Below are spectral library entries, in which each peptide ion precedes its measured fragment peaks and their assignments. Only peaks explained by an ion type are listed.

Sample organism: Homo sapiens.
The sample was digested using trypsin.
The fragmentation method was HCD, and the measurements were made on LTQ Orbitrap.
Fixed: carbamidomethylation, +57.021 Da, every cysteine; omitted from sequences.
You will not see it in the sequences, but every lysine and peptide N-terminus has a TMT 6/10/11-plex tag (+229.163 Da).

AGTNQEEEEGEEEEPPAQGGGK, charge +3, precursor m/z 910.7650
(187.071 | 6) int. EG;
(230.169 | 18) whole tag;
(241.081 | 15) int. EE-H2O;
(259.091 | 6) int. EE;
(316.113 | 5) int. EEG;
(376.275 | 13) y1;
(394.208 | 7) int. PPAQ;
(422.246 | 13) y7 2+;
(433.296 | 18) y2;
(470.773 | 100) y8 2+;
(547.340 | 27) y4;
(573.320 | 5) b4;
(658.373 | 5) y5-NH3;
(675.396 | 7) y5;
(746.434 | 6) y6;
(830.419 | 14) b6;
(843.485 | 21) y7;
(940.535 | 45) y8;
(959.462 | 20) b7;
(1088.505 | 8) b8;
(1217.549 | 14) b9
Assignment confidence: confident, 99%